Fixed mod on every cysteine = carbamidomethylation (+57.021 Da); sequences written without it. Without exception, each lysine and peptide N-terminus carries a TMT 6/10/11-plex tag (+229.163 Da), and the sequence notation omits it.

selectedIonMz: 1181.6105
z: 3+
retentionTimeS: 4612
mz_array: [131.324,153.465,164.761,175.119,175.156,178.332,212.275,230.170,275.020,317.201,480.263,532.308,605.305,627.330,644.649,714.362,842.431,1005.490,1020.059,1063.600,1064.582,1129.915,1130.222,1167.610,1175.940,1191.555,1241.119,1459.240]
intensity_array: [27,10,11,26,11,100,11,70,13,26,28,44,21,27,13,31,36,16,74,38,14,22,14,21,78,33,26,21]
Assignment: SYFSQYGEVVDCVIMKDKTTNQSR
How sure: 90%
Mods: only the fixed ones
Chemical formula: C146[13C]12H251N36[15N]3O48S2
Precursor mass error: -1.6 ppm
Explained intensity: 64%
Residues the ladder does not order: G7-E8, V9-D11, C12-D17, K18-T19, T20-S23
Ion assignments: y1 175.119, tag ion 230.170, b1 317.201, b2 480.263, y7(2+) 532.308, y5 605.305, b3 627.330, b4 714.362, b5 842.431, b6 1005.490, y13(2+) 1020.059, y7 1063.600, precursor-NH3(3+) 1175.940, b8 1191.555

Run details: Taxonomy: Homo sapiens. The sample: material: cultured cells. Protease: trypsin. Fragmentation by HCD; spectra measured on Orbitrap Fusion Lumos.